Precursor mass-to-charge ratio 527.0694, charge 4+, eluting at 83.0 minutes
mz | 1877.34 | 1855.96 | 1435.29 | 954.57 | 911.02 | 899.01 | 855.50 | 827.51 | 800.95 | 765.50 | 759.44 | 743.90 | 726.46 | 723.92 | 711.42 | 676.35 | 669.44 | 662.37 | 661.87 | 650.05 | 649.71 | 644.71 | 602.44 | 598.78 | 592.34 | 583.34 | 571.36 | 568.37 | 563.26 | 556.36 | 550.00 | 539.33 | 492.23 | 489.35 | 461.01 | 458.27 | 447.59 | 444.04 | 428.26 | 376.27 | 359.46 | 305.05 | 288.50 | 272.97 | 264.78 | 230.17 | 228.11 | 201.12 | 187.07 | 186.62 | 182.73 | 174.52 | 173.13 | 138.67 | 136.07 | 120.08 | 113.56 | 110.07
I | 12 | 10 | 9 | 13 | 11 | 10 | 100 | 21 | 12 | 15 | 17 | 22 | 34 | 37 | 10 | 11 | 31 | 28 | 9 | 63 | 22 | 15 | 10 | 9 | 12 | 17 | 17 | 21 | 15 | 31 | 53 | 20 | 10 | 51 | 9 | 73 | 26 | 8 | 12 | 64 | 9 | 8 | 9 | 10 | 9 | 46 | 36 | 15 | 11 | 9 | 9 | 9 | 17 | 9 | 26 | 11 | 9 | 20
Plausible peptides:
1) [TMT6plex]-LDIAGRDITRYLIK[TMT6plex], secure, 99%
Modified residues: a TMT 6/10/11-plex tag on the N-terminus and a TMT 6/10/11-plex tag on K14; Theoretical neutral mass: 2104.2774 Da; Explained intensity: 42%; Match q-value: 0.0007; Measured neutral mass: 2104.248 Da
Marked peaks:
136.07  imm. Y
230.17  whole tag
376.27  y(1)
428.26  b(6)²⁺
447.59  b(10)³⁺
458.27  b(2)
489.35  y(2)
550.00  y(12)³⁺
568.37  y(7)²⁺
571.36  b(3)
602.44  y(3)
661.87  b(10)-H2O²⁺
662.37  b(10)-NH3²⁺
723.92  y(10)-NH3²⁺
743.90  b(11)-NH3²⁺
759.44  y(11)-NH3²⁺
765.50  y(4)

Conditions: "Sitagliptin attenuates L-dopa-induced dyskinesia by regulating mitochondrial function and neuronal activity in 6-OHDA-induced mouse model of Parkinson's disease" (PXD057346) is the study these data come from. organism=Mus musculus. Sample details: run type: fraction series; material: striatum; mixed conditions: vehicle + L-dopa and sitagliptin + L-dopa; fraction: fraction 07. Digested with trypsin. Instrument and fragmentation method: Orbitrap Exploris 240, HCD.